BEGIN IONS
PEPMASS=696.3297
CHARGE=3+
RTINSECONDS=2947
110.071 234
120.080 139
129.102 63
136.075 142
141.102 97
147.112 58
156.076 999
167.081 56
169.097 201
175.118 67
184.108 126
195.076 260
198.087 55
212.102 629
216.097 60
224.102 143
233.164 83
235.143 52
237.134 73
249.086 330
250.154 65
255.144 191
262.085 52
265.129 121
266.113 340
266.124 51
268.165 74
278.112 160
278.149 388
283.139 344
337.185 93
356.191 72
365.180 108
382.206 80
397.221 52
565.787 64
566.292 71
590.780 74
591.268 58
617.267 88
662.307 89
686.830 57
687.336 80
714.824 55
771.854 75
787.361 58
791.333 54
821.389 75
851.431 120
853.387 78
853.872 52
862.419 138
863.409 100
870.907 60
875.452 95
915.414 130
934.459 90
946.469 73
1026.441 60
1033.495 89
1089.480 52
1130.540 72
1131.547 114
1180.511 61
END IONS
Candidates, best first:
#1 NPAVYNFTHQGAGLNM[+15.9949]TVH (confidence 0.99)
Mods: oxidation on M16
Calculated mass: 2085.9691 Da
Error: -0.9 ppm
Backbone bonds with an ion: 9 of 18
Protein match: Unconventional myosin-Ig (MYO1G, B0I1T2)
Residues: 224-242
Species: Homo sapiens
Observed mass: 2085.967 Da
Residues whose order the peaks leave open: N1-P2, N6-T8, H9-L14, N15-M16
Peak annotations: imm. H = 110.071; imm. F = 120.080; imm. Y = 136.075; internal PA-CO = 141.102; y1 = 156.076; internal PA = 169.097; a2 = 184.108; b2-NH3 = 195.076; b2 = 212.102; y2-H2O = 237.134; y2 = 255.144; internal NM[+15.9949] = 262.085; b3-H2O = 265.129; b3-NH3 = 266.113; internal HQ = 266.124; internal PAV = 268.165; internal YN = 278.112; b3 = 283.139; y3 = 356.191; b4-NH3 = 365.180; b4 = 382.206; y11^2 = 590.780; y5 = 617.267; y14^2 = 771.854; y15-CH4SO^2 = 821.389; y9-CH4SO = 851.431; y15^2 = 853.387

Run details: Source organism: Homo sapiens. Recorded for this sample: clinical group: histologically normal; time: adult; material: CD8+ T cells; extract: basic reversed-phase peptide fractionation; method: basic reversed-phase fractionation, LTQ Orbitrap Elite; fraction: 20. Fragmented using HCD.